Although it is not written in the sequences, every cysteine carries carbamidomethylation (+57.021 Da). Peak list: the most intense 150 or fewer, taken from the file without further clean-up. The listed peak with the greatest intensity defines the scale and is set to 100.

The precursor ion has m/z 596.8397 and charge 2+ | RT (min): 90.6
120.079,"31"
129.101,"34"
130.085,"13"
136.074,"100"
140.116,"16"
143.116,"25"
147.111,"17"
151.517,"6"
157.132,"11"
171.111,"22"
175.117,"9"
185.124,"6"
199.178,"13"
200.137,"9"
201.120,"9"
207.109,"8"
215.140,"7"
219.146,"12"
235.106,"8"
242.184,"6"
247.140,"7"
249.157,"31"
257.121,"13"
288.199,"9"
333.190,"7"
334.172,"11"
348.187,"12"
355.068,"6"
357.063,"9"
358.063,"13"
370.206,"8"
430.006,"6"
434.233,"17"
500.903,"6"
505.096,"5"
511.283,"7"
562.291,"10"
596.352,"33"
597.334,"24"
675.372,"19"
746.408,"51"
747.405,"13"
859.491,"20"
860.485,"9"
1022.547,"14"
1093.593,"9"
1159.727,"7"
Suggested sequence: VAYIALQTWK (near certain)
Modifications: none; Error: -0.3 ppm; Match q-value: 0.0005; Order taken from the database: none
Matched peaks: 129.101 [y1-H2O]; 130.085 [y1-NH3]; 136.074 [imm Y]; 143.116 [a2]; 147.111 [y1]; 157.132 [internal-IA-CO]; 171.111 [b2]; 185.124 [internal-IA]; 207.109 [internal-AY-CO]; 235.106 [internal-AY]; 333.190 [y2]; 334.172 [b3]; 348.187 [internal-AYI]; 434.233 [y3]; 562.291 [y4]; 675.372 [y5]; 746.408 [y6]; 747.405 [y6+i]; 859.491 [y7]; 1022.547 [y8]; 1093.593 [y9]

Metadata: Conditions of this sample: organism: Nicotiana benthamiana. The proteins had been digested by trypsin. Acquisition details: instrument Orbitrap Exploris 480, fragmentation HCD.